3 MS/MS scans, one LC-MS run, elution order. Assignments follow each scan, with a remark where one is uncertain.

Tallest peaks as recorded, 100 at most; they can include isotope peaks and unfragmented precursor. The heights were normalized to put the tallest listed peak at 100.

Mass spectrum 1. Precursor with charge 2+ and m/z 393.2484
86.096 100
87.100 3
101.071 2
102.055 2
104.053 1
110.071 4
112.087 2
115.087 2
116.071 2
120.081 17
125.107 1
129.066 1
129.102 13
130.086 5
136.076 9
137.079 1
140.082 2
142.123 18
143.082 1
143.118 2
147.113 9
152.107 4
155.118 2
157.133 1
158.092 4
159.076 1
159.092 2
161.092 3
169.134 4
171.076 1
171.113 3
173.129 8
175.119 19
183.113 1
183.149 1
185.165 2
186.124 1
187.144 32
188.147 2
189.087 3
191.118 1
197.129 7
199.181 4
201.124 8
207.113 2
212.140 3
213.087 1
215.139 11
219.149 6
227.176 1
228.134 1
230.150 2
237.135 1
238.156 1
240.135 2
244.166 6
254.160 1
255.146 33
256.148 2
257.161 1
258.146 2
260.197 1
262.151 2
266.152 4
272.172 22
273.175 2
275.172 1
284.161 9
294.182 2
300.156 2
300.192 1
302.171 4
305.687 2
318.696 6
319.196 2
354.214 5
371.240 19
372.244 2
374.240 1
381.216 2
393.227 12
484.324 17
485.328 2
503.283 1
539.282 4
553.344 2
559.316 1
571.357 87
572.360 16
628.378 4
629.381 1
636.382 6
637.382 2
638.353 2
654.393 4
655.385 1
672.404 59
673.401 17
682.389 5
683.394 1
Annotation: 86.096 immonium L/I, 87.100 immonium L/I isotope, 112.087 immonium R-NH3, 116.071 y(1), 161.092 a(2), 171.076 b(2)-H2O, 173.129 int. SI-CO, 183.113 int. SI-H2O, 189.087 b(2), 197.129 y(2)-H2O, 199.181 int. II-CO, 201.124 int. SI, 215.139 y(2), 227.176 int. II, 284.161 b(3)-H2O, 302.171 b(3), 354.214 y(3)-NH3, 371.240 y(3), 372.244 y(3) isotope, 484.324 y(4), 485.328 y(4) isotope, 553.344 b(5)-H2O, 571.357 b(5), 572.360 b(5) isotope
What it could be:
- TSIIRVP (0.25)
- TSLLRVP (0.25)

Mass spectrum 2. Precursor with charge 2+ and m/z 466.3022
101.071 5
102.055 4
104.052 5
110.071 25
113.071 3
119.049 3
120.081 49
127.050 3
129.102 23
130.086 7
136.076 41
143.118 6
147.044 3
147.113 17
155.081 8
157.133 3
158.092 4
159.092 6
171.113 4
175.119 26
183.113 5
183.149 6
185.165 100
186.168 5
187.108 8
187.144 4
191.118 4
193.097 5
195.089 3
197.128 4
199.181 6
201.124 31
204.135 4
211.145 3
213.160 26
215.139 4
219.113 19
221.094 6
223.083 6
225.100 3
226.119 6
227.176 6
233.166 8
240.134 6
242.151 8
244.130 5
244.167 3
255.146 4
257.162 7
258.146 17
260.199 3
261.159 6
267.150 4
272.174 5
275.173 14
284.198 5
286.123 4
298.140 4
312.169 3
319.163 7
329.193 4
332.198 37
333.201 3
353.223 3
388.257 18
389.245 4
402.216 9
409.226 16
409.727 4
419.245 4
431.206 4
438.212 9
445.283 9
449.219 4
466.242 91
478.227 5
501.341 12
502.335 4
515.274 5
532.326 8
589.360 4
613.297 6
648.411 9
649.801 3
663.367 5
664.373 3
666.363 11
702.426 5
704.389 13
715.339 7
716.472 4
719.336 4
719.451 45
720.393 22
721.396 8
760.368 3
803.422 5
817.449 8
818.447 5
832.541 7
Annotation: 101.071 immonium Q, 120.081 immonium F, 129.102 y(1)-H2O, 130.086 y(1)-NH3, 147.113 y(1), 185.165 a(2), 186.168 a(2) isotope, 213.160 b(2), 257.162 y(2)-H2O, 258.146 y(2)-NH3, 275.173 y(2), 284.198 b(3), 332.198 int. IAF, 333.201 int. IAF isotope, 388.257 y(3), 445.283 int. IAFL, 501.341 y(4), 648.411 y(5), 702.426 y(6)-NH3, 719.451 y(6), 832.541 y(7)
What it could be:
- VIAFLLQK (0.99)
Cleavages seen: 7 of 7
Probably mixed in: LPGMLFPR (2+, m/z 465.77): 175.119 y(1), 211.145 b(2), 272.174 y(2), 419.245 y(3), 532.326 y(4), 663.367 y(5), 720.393 y(6)

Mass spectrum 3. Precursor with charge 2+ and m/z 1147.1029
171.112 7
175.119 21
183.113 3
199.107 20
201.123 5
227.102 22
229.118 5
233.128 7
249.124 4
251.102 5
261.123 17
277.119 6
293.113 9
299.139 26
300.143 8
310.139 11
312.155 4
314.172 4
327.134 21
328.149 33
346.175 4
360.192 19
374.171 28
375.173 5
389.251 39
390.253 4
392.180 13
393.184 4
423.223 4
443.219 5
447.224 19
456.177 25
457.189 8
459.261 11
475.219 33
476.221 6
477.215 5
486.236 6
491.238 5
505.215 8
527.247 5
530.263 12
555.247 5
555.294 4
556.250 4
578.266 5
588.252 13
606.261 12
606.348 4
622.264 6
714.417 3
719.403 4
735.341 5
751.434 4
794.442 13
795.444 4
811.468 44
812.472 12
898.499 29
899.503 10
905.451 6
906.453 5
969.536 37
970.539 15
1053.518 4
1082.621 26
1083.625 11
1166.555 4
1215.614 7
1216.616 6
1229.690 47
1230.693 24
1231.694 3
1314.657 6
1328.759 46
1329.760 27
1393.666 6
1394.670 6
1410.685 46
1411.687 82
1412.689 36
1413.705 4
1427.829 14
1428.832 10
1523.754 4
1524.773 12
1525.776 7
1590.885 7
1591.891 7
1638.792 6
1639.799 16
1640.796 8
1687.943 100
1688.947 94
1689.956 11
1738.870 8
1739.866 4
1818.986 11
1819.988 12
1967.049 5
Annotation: no assignments
What it could be: no reliable match

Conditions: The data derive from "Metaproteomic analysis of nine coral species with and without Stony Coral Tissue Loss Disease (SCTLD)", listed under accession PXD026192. Digested with trypsin. MS used: Orbitrap Fusion Lumos.